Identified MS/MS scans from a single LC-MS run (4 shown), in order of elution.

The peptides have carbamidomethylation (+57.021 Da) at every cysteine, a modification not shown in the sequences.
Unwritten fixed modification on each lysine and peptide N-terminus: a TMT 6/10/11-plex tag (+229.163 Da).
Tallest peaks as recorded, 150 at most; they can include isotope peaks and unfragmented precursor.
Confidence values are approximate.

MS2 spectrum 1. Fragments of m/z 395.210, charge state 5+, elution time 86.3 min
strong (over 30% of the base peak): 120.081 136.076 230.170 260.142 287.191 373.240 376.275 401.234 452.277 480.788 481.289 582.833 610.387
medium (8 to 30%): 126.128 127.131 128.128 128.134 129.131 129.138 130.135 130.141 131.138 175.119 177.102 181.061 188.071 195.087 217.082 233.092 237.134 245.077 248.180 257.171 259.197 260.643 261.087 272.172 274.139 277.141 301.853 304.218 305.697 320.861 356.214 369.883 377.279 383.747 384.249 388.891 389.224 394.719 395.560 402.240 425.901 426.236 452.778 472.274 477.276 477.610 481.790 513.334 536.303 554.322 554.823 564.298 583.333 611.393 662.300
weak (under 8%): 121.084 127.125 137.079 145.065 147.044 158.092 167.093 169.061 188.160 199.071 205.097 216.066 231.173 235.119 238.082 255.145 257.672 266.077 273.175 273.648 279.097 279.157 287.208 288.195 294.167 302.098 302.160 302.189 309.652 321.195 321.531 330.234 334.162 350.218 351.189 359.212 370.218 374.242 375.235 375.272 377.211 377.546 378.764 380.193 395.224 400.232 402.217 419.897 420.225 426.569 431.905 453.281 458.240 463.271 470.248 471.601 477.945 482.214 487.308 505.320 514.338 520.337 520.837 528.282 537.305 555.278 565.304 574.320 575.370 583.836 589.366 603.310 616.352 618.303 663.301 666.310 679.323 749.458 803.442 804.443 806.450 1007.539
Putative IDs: {"GNYDEGFGHRPHK": 0.99}
PTMs: only the fixed ones
Chemical formula: C82[13C]8H132N24[15N]2O24
Calculated monoisotopic mass: 1971.0117 Da
Species: Homo sapiens
Annotated peaks: 376.275 is y1 | 513.334 is y2 | 257.171 is y2(2+) | 610.387 is y3 | 305.697 is y3(2+) | 383.747 is y4(2+) | 452.277 is y5(2+) | 301.853 is y5(3+) | 480.788 is y6(2+) | 320.861 is y6(3+) | 554.322 is y7(2+) | 369.883 is y7(3+) | 582.833 is y8(2+) | 388.891 is y8(3+) | 431.905 is y9(3+) | 470.248 is y10(3+) | 287.191 is b1 | 401.234 is b2 | 564.298 is b3 | 679.323 is b4 | 749.458 is y4-NH3 | 375.235 is y4-NH3(2+) | 472.274 is y6-NH3(2+) | 574.320 is y8-NH3(2+) | 662.300 is b4-NH3 | 259.197 is a1 | 373.240 is a2 | 536.303 is a3 | 167.093 is internal GH-CO | 177.102 is internal GF-CO | 195.087 is internal GH | 205.097 is internal GF | 217.082 is internal DE-CO | 235.119 is internal PH | 245.077 is internal DE | 279.097 is internal YD | 294.167 is internal HR | 302.098 is internal DEG | 351.189 is internal GHR | 528.282 is internal HRPH | 120.081 is immonium F | 136.076 is immonium Y | 230.170 is cleaved tag | 126.128 is tag reporter | 127.125 is tag reporter | 127.131 is tag reporter | 128.128 is tag reporter | 128.134 is tag reporter | 129.131 is tag reporter | 129.138 is tag reporter | 130.135 is tag reporter | 130.141 is tag reporter | 131.138 is tag reporter | 121.084 is immonium F iso1 | 137.079 is immonium Y iso1 | 231.173 is cleaved tag iso1 | 257.672 is y2(2+) iso1 | 288.195 is b1 iso1 | 302.189 is y5(3+) iso1 | 321.195 is y6(3+) iso1 | 321.531 is y6(3+) iso2 | 370.218 is y7(3+) iso1 | 374.242 is a2 iso1 | 377.279 is y1 iso1 | 384.249 is y4(2+) iso1 | 389.224 is y8(3+) iso1 | 402.240 is b2 iso1 | 452.778 is y5(2+) iso1 | 453.281 is y5(2+) iso2 | 481.289 is y6(2+) iso1 | 481.790 is y6(2+) iso2 | 514.338 is y2 iso1 | 537.305 is a3 iso1 | 554.823 is y7(2+) iso1 | 565.304 is b3 iso1 | 583.333 is y8(2+) iso1 | 583.836 is y8(2+) iso2 | 611.393 is y3 iso1 | 663.301 is b4-NH3 iso1

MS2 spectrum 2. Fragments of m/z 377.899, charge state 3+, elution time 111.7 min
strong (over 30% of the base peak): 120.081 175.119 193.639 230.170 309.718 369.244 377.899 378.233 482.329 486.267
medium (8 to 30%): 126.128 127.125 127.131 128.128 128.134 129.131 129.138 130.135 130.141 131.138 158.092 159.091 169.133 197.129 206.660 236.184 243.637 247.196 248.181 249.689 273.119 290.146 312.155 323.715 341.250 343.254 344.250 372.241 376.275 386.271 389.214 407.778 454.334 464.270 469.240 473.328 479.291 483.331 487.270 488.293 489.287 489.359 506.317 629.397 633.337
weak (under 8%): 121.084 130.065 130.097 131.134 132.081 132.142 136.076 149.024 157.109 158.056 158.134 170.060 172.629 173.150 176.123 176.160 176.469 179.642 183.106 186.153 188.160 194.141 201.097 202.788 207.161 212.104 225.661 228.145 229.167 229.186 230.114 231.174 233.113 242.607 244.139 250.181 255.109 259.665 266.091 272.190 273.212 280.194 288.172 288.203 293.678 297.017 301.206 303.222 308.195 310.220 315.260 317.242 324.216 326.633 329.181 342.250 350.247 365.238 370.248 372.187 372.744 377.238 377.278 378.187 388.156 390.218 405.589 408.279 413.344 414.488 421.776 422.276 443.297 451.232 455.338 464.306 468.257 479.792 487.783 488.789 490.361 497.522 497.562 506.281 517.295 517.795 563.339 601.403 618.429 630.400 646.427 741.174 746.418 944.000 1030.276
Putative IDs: {"RLFPVDR": 0.99}
PTMs: only the fixed ones
Chemical formula: C49[13C]4H87N14[15N]O12
Calculated monoisotopic mass: 1130.6763 Da
Species: Homo sapiens
Annotated peaks: 175.119 is y1 | 290.146 is y2 | 389.214 is y3 | 486.267 is y4 | 243.637 is y4(2+) | 633.337 is y5 | 746.418 is y6 | 386.271 is b1 | 193.639 is b1(2+) | 250.181 is b2(2+) | 646.427 is b3 | 323.715 is b3(2+) | 372.241 is b4(2+) | 421.776 is b5(2+) | 479.291 is b6(2+) | 157.109 is y1-H2O | 158.092 is y1-NH3 | 273.119 is y2-NH3 | 372.187 is y3-NH3 | 468.257 is y4-H2O | 469.240 is y4-NH3 | 482.329 is b2-NH3 | 629.397 is b3-NH3 | 618.429 is a3 | 377.899 is prec(3+) | 169.133 is internal PV-CO | 197.129 is internal PV | 312.155 is internal PVD | 120.081 is immonium F | 230.170 is cleaved tag | 126.128 is tag reporter | 127.125 is tag reporter | 127.131 is tag reporter | 128.128 is tag reporter | 128.134 is tag reporter | 129.131 is tag reporter | 129.138 is tag reporter | 130.135 is tag reporter | 130.141 is tag reporter | 131.134 is tag reporter | 131.138 is tag reporter | 121.084 is immonium F iso1 | 132.142 is tag reporter iso1 | 176.123 is y1 iso1 | 194.141 is b1(2+) iso1 | 231.174 is cleaved tag iso1 | 244.139 is y4(2+) iso1 | 324.216 is b3(2+) iso1 | 372.744 is b4(2+) iso1 | 378.233 is prec(3+) iso1 | 390.218 is y3 iso1 | 422.276 is b5(2+) iso1 | 479.792 is b6(2+) iso1 | 483.331 is b2-NH3 iso1 | 487.270 is y4 iso1 | 630.400 is b3-NH3 iso1

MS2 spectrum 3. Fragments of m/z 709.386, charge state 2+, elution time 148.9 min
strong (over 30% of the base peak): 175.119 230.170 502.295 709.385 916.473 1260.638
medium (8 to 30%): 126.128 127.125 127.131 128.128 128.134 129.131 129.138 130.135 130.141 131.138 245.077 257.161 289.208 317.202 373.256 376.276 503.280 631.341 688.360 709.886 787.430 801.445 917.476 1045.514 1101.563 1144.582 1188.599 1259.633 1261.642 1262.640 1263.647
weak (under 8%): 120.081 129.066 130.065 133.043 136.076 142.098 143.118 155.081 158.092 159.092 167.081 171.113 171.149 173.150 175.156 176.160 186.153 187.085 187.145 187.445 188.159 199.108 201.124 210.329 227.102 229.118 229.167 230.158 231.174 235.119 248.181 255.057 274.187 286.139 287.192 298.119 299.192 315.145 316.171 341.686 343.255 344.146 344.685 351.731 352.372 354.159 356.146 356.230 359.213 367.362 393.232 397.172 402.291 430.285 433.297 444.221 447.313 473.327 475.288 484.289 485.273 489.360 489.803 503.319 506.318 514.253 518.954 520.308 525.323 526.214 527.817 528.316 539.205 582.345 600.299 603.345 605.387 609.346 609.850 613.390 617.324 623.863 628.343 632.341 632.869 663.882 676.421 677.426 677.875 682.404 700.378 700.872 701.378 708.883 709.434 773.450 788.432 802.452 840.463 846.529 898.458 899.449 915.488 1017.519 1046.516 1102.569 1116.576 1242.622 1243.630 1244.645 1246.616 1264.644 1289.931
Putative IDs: {"SWQGLDEVVR": 0.99}
PTMs: only the fixed ones
Chemical formula: C60[13C]4H101N16[15N]O19
Calculated monoisotopic mass: 1416.7564 Da
Species: Homo sapiens
Annotated peaks: 175.119 is y1 | 274.187 is y2 | 373.256 is y3 | 502.295 is y4 | 617.324 is y5 | 787.430 is y7 | 915.488 is y8 | 1101.563 is y9 | 317.202 is b1 | 503.280 is b2 | 631.341 is b3 | 688.360 is b4 | 801.445 is b5 | 916.473 is b6 | 1045.514 is b7 | 1144.582 is b8 | 158.092 is y1-NH3 | 257.161 is y2-NH3 | 356.230 is y3-NH3 | 484.289 is y4-H2O | 600.299 is y5-NH3 | 485.273 is b2-H2O | 898.458 is b6-H2O | 899.449 is b6-NH3 | 289.208 is a1 | 475.288 is a2 | 603.345 is a3 | 773.450 is a5 | 1017.519 is a7 | 700.378 is prec-H2O(2+) | 709.385 is prec(2+) | 143.118 is internal GL-CO | 171.113 is internal GL | 201.124 is internal LD-CO | 229.118 is internal LD | 245.077 is internal DE | 286.139 is internal GLD | 315.145 is internal WQ | 344.146 is internal DEV | 159.092 is immonium W | 230.170 is cleaved tag | 126.128 is tag reporter | 127.125 is tag reporter | 127.131 is tag reporter | 128.128 is tag reporter | 128.134 is tag reporter | 129.131 is tag reporter | 129.138 is tag reporter | 130.135 is tag reporter | 130.141 is tag reporter | 131.138 is tag reporter | 231.174 is cleaved tag iso1 | 632.341 is b3 iso1 | 709.886 is prec(2+) iso1 | 788.432 is y7 iso1 | 802.452 is b5 iso1 | 917.476 is b6 iso1 | 1046.516 is b7 iso1 | 1102.569 is y9 iso1

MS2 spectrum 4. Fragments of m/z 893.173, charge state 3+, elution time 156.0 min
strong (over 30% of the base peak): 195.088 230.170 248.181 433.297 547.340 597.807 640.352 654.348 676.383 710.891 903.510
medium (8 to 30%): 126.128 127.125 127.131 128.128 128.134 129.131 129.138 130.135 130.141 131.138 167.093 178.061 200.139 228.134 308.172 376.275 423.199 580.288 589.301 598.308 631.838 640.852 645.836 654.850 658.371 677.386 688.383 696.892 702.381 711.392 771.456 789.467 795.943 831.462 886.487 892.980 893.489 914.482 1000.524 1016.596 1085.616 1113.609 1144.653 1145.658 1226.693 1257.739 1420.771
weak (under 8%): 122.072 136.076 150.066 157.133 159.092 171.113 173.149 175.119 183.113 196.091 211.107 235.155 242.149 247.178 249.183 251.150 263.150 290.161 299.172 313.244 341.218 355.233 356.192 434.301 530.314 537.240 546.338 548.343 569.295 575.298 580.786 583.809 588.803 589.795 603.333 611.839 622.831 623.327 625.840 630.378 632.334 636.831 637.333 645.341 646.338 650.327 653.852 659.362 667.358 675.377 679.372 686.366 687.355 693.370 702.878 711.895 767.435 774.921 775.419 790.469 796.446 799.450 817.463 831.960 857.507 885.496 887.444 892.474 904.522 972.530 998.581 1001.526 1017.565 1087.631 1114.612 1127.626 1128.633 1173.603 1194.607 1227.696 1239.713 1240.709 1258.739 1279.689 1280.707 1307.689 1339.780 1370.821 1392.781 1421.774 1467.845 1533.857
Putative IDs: {"GHLDNISNNLLIGAINIENGK": 0.99}
PTMs: only the fixed ones
Chemical formula: C111[13C]8H199N31[15N]2O36
Calculated monoisotopic mass: 2676.4965 Da
Species: Homo sapiens
Annotated peaks: 376.275 is y1 | 433.297 is y2 | 547.340 is y3 | 676.383 is y4 | 789.467 is y5 | 903.510 is y6 | 1016.596 is y7 | 1087.631 is y8 | 1144.653 is y9 | 1257.739 is y10 | 1370.821 is y11 | 1127.626 is y19(2+) | 1194.607 is b9 | 597.807 is b9(2+) | 1307.689 is b10 | 654.348 is b10(2+) | 1420.771 is b11 | 710.891 is b11(2+) | 1533.857 is b12 | 767.435 is b12(2+) | 795.943 is b13(2+) | 831.462 is b14(2+) | 530.314 is y3-NH3 | 658.371 is y4-H2O | 659.362 is y4-NH3 | 771.456 is y5-H2O | 885.496 is y6-H2O | 886.487 is y6-NH3 | 998.581 is y7-H2O | 1240.709 is y10-NH3 | 588.803 is b9-H2O(2+) | 645.341 is b10-H2O(2+) | 645.836 is b10-NH3(2+) | 702.381 is b11-NH3(2+) | 1279.689 is a10 | 1392.781 is a11 | 171.113 is internal IG | 200.139 is internal NI-CO | 228.134 is internal NI | 242.149 is internal IGA | 251.150 is internal HL | 299.172 is internal AIN | 341.218 is internal NLL | 355.233 is internal LIGA | 356.192 is internal GAIN | 230.170 is cleaved tag | 126.128 is tag reporter | 127.125 is tag reporter | 127.131 is tag reporter | 128.128 is tag reporter | 128.134 is tag reporter | 129.131 is tag reporter | 129.138 is tag reporter | 130.135 is tag reporter | 130.141 is tag reporter | 131.138 is tag reporter | 434.301 is y2 iso1 | 548.343 is y3 iso1 | 598.308 is b9(2+) iso1 | 646.338 is b10-NH3(2+) iso1 | 654.850 is b10(2+) iso1 | 677.386 is y4 iso1 | 702.878 is b11-NH3(2+) iso1 | 711.392 is b11(2+) iso1 | 711.895 is b11(2+) iso2 | 790.469 is y5 iso1 | 796.446 is b13(2+) iso1 | 831.960 is b14(2+) iso1 | 904.522 is y6 iso1 | 1145.658 is y9 iso1 | 1258.739 is y10 iso1 | 1421.774 is b11 iso1

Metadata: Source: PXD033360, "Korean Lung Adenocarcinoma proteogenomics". The sample originates from Homo sapiens. The sample: material: lung tissue; clinical group: never-smoker lung adenocarcinoma without EGFR or ALK alteration; extract: tryptic peptides, high-pH reversed-phase fraction, global proteome; fraction: 14. The proteins underwent trypsin digestion. Fragmentation by HCD; spectra measured on Q Exactive.